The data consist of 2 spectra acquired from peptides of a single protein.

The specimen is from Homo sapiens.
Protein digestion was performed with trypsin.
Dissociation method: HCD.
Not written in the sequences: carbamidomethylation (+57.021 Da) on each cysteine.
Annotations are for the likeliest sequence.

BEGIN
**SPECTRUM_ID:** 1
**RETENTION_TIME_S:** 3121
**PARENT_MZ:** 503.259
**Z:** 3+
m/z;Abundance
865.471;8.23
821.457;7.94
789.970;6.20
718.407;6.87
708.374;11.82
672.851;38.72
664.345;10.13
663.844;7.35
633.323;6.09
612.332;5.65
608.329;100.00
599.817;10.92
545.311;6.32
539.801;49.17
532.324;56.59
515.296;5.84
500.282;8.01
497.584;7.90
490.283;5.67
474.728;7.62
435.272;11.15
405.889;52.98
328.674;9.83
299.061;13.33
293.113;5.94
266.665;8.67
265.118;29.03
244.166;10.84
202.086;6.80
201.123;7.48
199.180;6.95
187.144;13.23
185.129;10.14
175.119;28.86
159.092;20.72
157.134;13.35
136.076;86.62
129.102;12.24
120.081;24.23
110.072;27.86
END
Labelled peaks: y1 = 175.119, y3 = 435.272, y4 = 532.324, y4^2 = 266.665, y5 = 718.407, y6 = 865.471, y8^2 = 539.801, y9^2 = 608.329, y9^3 = 405.889, y10^2 = 672.851, b2 = 293.113, y4-NH3 = 515.296, y9-NH3^2 = 599.817, y10-H2O^2 = 663.844, a2 = 265.118, precursor-NH3^3 = 497.584, Imm-H = 110.072, Imm-F = 120.081, Imm-Y = 136.076, Imm-W = 159.092, y10-H2O^2 isotope = 664.345
Candidate: YEHGRFWPFLR
Probability: 0.99

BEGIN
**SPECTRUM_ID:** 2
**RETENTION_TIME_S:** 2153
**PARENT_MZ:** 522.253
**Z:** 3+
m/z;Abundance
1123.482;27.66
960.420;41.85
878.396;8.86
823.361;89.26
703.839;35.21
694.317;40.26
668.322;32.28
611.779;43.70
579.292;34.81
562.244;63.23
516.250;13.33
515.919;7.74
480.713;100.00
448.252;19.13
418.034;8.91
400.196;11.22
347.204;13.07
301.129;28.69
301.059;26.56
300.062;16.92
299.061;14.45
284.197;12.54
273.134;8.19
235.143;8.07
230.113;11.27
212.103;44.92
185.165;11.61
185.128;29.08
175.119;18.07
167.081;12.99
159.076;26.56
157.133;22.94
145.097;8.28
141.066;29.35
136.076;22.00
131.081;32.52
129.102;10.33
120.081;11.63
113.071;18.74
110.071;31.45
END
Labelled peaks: y1 = 175.119, y3 = 347.204, y4 = 448.252, y5 = 579.292, y6 = 694.317, y7 = 823.361, y8 = 960.420, y8^2 = 480.713, y9 = 1123.482, y9^2 = 562.244, y10^2 = 611.779, y11^2 = 668.322, y12^2 = 703.839, b2 = 159.076, b3 = 230.113, b2-H2O = 141.066, b3-H2O = 212.103, a2 = 131.081, precursor-H2O^3 = 516.250, AL-CO internal = 157.133, AL internal = 185.128, YH-CO internal = 273.134, ALV internal = 284.197, YH internal = 301.129, VYH internal = 400.196, Imm-H = 110.071, Imm-Y = 136.076
Candidate: GTALVYHEDMTATR
Probability: 0.99

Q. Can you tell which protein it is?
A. Polyamine deacetylase HDAC10 (HDAC10, Q969S8).

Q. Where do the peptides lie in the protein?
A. GTALVYHEDMTATR (2-15), YEHGRFWPFLR (197-207).

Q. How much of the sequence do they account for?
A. Out of 669 residues, 25; that is 4%.